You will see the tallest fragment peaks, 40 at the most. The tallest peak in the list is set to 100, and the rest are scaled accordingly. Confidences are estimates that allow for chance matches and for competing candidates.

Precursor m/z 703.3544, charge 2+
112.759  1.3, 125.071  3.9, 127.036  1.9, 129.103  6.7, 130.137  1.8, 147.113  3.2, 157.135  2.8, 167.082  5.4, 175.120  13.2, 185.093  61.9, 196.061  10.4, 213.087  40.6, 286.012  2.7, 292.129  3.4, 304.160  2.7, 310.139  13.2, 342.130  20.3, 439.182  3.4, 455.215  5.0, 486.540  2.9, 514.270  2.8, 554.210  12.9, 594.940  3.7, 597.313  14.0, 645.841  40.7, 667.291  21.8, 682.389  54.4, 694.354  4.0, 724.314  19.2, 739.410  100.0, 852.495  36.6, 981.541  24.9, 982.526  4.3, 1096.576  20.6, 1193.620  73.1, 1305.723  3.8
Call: DPPDELGPPLAER - near certain, 99%
Mods: none; Formula: C61H96N16O22; Bond coverage: 9 of 12; Source protein: GrpE protein homolog 2, mitochondrial (GRPEL2, Q8TAA5); Protein positions: 48-60; Species: Homo sapiens; Stretches of unproven order: P8-A11
Fragment annotation: y(1)+ +R 175.120, y(2)+ +E 304.160, y(6)+ 682.389, y(7)+ +G 739.410, y(8)+ +L 852.495, y(9)+ +E 981.541, y(10)+ +D 1096.576, y(11)+ +P 1193.620, y(11)++ 597.313, y(12)++ +P 645.841, b(2)+ +DP 213.087, b(3)+ +P 310.139, b(5)+ +DE 554.210, b(6)+ +L 667.291, b(7)+ +G 724.314, b(3)-H2O+ 292.129, a(2)+ 185.093, precursor-H2O++ 694.354, PDE internal 342.130, PPDE internal 439.182, PDEL internal 455.215

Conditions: This one is from Homo sapiens. The peptide ions were fragmented by HCD.